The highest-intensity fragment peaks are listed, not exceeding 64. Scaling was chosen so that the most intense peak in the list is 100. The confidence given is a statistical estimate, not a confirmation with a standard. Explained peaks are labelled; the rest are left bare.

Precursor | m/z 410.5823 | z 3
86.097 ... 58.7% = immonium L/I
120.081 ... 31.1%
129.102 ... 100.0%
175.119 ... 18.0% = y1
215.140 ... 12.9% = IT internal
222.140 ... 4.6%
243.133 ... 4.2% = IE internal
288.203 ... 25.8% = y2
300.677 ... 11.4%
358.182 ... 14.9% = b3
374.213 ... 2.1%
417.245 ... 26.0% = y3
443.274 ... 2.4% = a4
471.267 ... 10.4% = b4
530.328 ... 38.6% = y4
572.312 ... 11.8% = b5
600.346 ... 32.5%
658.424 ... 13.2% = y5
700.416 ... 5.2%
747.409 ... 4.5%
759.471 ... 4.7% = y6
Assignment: RNSITKIELR
Assignment confidence: 0.99
Chemical formula: C52H96N18O16
Monoisotopic mass: 1228.7252 Da
Error: -0.1 ppm
Organism: Pseudomonas putida
Neutral mass: 1228.725 Da

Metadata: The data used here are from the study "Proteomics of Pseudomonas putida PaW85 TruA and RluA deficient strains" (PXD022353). Species: Pseudomonas putida KT2440. Conditions of this sample: strain: PaW85 (KT2440 isogenic); material: whole cells; genotype: wild type; medium: M9 glucose + casamino acids; time: mid-log phase. Proteins were proteolysed with trypsin. Analysis was carried out on LTQ Orbitrap XL.